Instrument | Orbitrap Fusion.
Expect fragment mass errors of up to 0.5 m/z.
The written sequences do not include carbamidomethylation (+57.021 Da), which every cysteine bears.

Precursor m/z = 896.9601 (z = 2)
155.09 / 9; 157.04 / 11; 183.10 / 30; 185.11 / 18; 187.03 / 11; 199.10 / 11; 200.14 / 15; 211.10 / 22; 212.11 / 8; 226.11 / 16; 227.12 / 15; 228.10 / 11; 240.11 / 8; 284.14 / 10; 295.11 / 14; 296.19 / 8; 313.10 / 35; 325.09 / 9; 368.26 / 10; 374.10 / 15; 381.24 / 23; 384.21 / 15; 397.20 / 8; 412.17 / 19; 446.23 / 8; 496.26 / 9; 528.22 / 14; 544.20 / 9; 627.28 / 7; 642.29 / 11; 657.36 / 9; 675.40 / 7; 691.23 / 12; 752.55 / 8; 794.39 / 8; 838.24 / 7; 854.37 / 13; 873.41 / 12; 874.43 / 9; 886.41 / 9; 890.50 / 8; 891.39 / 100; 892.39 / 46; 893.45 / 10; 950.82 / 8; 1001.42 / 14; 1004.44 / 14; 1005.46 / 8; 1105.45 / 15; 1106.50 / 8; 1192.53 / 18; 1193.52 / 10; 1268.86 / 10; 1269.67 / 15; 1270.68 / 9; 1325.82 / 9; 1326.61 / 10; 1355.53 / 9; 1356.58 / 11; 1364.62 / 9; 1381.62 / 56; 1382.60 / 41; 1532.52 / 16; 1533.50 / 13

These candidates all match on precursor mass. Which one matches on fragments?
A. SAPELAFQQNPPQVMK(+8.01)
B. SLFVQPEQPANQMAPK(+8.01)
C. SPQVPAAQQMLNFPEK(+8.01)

Candidate C.

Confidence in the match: almost certain, 99%
Labelled peaks:
| m/z | ion |
|---|---|
| 155.09 | y1 |
| 284.14 | y2 |
| 381.24 | y3 |
| 528.22 | y4 |
| 642.29 | y5 |
| 886.41 | y7 |
| 1381.62 | y12 |
| 691.23 | y12^2 |
| 185.11 | b2 |
| 313.10 | b3 |
| 412.17 | b4 |
| 1364.62 | y12-NH3 |
| 295.11 | b3-H2O |
| 890.50 | b9-NH3 |
| 157.04 | a2 |
| 384.21 | a4 |
| 1382.60 | y12 13C |